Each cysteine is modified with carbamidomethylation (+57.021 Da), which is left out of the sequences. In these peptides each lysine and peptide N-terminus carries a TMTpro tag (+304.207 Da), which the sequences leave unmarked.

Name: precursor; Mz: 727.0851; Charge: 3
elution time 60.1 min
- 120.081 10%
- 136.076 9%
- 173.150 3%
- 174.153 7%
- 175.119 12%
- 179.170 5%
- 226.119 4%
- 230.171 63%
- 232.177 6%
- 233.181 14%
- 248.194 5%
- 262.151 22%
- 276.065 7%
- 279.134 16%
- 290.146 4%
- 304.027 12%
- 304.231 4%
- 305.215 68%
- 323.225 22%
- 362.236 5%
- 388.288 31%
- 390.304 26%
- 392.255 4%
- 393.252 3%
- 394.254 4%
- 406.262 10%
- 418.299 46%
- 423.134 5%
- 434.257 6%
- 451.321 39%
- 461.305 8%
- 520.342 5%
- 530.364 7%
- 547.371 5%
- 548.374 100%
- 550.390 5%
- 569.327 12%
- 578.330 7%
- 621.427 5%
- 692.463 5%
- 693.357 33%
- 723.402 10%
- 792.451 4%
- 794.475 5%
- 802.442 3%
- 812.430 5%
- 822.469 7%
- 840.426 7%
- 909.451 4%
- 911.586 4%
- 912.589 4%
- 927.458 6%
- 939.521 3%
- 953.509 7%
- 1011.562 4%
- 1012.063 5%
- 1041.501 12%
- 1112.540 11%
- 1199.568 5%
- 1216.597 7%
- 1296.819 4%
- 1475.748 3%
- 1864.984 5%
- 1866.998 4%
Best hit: ICDFSNASKPK (0.99)
Chemical formula: C78[13C]21H162N18[15N]6O27S; Calculated monoisotopic mass: 2178.2289 Da; Cleavages seen: 10 of 10; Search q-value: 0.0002; Taxon: Rattus norvegicus; Precursor neutral mass: 2178.233 Da; Order not fixed by the main ion series: none
Annotated peaks: 451.321 = y1+ | 548.374 = y2+ | 418.299 = b1+ | 578.330 = b2+ | 693.357 = b3+ | 840.426 = b4+ | 927.458 = b5+ | 1041.501 = b6+ | 1112.540 = b7+ | 1199.568 = b8+ | 530.364 = y2-H2O+ | 792.451 = y9-H2O++ | 909.451 = b5-H2O+ | 390.304 = a1+ | 812.430 = a4+ | 423.134 = internal CDF | 120.081 = immonium F | 305.215 = intact tag

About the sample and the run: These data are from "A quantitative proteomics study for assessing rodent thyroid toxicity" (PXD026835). Material from Rattus norvegicus was analysed. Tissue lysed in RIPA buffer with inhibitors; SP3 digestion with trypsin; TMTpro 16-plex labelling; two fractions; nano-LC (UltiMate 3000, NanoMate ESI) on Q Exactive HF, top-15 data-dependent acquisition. Sample details: strain: Wistar (RjHan:WI), male; material: liver; fraction: 1. Protease used: trypsin. Mass spectrometer: Q Exactive HF. Fragmentation method: HCD.